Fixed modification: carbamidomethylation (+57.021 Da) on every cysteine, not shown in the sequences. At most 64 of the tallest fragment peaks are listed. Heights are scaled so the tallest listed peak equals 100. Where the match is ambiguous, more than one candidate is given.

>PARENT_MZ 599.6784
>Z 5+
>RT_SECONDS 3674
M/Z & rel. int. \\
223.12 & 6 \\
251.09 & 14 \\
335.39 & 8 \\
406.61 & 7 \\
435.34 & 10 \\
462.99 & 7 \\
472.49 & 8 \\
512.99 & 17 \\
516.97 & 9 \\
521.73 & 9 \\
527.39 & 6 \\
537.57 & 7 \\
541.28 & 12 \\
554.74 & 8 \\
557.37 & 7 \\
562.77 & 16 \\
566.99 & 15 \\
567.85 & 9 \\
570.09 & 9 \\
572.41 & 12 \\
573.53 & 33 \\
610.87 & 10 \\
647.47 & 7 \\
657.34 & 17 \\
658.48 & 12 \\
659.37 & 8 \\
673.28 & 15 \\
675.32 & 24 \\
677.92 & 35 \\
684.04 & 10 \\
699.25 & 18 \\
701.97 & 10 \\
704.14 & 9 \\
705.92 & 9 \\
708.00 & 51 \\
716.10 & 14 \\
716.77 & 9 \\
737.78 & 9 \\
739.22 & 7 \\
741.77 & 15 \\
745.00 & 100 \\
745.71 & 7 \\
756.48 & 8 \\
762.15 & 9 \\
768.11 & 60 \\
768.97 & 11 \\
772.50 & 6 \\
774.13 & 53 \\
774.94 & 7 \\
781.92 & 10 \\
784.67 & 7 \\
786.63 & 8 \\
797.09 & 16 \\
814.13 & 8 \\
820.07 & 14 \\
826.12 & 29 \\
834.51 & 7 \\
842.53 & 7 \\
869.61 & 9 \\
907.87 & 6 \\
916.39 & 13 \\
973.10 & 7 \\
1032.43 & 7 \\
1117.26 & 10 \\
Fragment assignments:
m/z 223.12: a2
m/z 251.09: b2
m/z 406.61: y7 2+
m/z 435.34: y8 2+
m/z 462.99: y4
m/z 516.97: y9 2+
m/z 521.73: y14 3+
m/z 573.53: y10 2+
m/z 657.34: b6-H2O
m/z 675.32: b6
m/z 699.25: y6
m/z 701.97: y13 2+
m/z 708.00: y18 3+
m/z 716.77: b12 2+
m/z 741.77: y19 3+
m/z 772.50: b7
m/z 774.13: y20 3+
m/z 781.92: y14 2+
m/z 869.61: y8
m/z 907.87: y16 2+
m/z 916.39: b16-H2O 2+
m/z 973.10: b17-H2O 2+
m/z 1032.43: y9
Candidates: {"LHSYSSPTFCDHCGSLLYGLVHQGMK": 0.99}
Calculated monoisotopic mass: 2993.3623 Da
Explained intensity: 38%
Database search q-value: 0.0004
Protein match: Protein kinase C gamma type (Prkcg, P63318)
Residues: 105-130
Order not shown by the fragments: L1-H2, S3-S6, F9-C10, D11-H12, G14-L16, V21-H22, Q23-K26

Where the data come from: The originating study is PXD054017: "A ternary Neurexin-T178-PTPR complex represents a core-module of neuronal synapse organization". Species listed for the study: Mus musculus and Rattus norvegicus. Sample details: material: brain membrane fraction; treatment: affinity purification with anti-NRX1A; method: Orbitrap Elite, CID top10. Enzyme used for proteolysis: trypsin. Precursors were fragmented using CID. Fragment masses are of low resolution, good to about 0.5 m/z.